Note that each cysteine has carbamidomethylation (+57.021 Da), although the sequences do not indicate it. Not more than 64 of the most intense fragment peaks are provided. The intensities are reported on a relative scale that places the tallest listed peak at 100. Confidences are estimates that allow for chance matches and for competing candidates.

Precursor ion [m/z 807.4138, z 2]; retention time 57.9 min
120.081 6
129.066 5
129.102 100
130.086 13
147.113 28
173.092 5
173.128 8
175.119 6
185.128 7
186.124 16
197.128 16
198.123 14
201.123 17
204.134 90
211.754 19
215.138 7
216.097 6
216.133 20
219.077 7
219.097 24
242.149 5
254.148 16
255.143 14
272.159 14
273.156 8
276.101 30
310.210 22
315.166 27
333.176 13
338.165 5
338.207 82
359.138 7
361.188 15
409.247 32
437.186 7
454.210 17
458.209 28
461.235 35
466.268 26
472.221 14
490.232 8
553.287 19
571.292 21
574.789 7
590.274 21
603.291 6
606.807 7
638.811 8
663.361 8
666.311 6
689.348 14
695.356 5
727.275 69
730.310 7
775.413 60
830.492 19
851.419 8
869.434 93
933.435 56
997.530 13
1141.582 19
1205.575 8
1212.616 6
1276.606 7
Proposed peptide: [Gln->pyro-Glu]-QIIAGSKPM[Oxidation]VEGAEGK
How sure: 99%
Mods: cyclisation to pyroglutamate on the N-terminus and oxidation on M9 | Error: -0.0 ppm | Share of listed intensity explained: 72% | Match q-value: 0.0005 | Order taken from the database: Q1-I2, S6-K7, P8-M9, G12-A13
What each peak is:
147.113 y1
204.134 y2
333.176 y3
461.235 y5
590.274 y6
689.348 y7
933.435 y9
574.789 y11++
1205.575 y12
603.291 y12++
1276.606 y13
638.811 y13++
695.356 y14++
338.207 b3
409.247 b4
466.268 b5
129.102 y1-H2O
130.086 y1-NH3
186.124 y2-H2O
315.166 y3-H2O
869.434 y9-CH4SO
458.209 y9-H2O++
997.530 y10-CH4SO
1141.582 y12-CH4SO
571.292 y12-CH4SO++
1212.616 y13-CH4SO
663.361 y14-CH4SO++
197.128 a2
310.210 a3
775.413 precursor-CH4SO++
129.066 int AG
185.128 int IA
198.123 int SK-H2O
216.097 int AGS
216.133 int SK
242.149 int IAG
255.143 int GSK-H2O
273.156 int GSK

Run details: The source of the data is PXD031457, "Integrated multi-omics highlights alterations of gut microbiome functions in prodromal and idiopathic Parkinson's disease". Sample details: organism: human gut metagenome; material: feces; clinical group: idiopathic REM sleep behaviour disorder. The proteins had been digested by trypsin. Tandem mass spectra were obtained on Q Exactive HF.